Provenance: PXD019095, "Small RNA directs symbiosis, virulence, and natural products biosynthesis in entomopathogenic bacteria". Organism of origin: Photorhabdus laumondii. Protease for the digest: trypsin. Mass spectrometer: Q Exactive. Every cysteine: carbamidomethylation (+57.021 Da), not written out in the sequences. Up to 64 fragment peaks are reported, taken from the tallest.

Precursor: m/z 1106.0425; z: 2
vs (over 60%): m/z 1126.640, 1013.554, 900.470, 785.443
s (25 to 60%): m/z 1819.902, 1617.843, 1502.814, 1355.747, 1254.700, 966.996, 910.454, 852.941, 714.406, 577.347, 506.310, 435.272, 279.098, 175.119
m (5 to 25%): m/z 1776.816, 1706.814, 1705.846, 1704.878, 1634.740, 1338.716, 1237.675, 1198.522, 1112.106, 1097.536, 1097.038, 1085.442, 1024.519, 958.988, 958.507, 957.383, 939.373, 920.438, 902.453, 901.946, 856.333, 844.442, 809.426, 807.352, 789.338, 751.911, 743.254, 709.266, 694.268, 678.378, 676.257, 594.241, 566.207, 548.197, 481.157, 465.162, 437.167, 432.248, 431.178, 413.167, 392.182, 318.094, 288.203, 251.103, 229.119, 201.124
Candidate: YDIN(deam)SDFTQLLDAHAAFLR
ID confidence: 0.98
Other contenders: -
PTMs: deamidation on N4; Elemental formula: C100H147N25O32; Monoisotopic mass: 2210.0644 Da; Error: +2.7 ppm; Share of listed intensity explained: 90%; Cleavages seen: 18 of 18; From protein: Peptidoglycan-associated lipoprotein (pal, A0A6L9JI69); Location: 71-89; Organism: Photorhabdus laumondii
Labelled peaks:
mz,ion
1013.554,y9
900.470,y8
785.443,y7
1126.640,y10
1355.747,y12
714.406,y6
577.347,y5
1254.700,y11
279.098,b2
910.454,y16²⁺
506.310,y4
966.996,y17²⁺
852.941,y15²⁺
175.119,y1
435.272,y3
1819.902,y16
1502.814,y13
1617.843,y14
1097.536,prec-NH3²⁺
288.203,y2
318.094,internal N(deam)SD
431.178,internal DIN(deam)S
751.911,y13²⁺
902.453,y16-NH3²⁺ isotope
1237.675,y11-NH3
465.162,internal N(deam)SDF
1097.038,prec-H2O²⁺
251.103,a2
901.946,y16-NH3²⁺
1704.878,y15
392.182,b3
809.426,y14²⁺
709.266,b6
678.378,y12²⁺
856.333,b7
1198.522,b10
1634.740,b14
1085.442,b9
594.241,b5
229.119,internal DI
957.383,b8
1024.519,y18²⁺
1776.816,b16
201.124,internal DI-CO
1338.716,y12-NH3
939.373,b8-H2O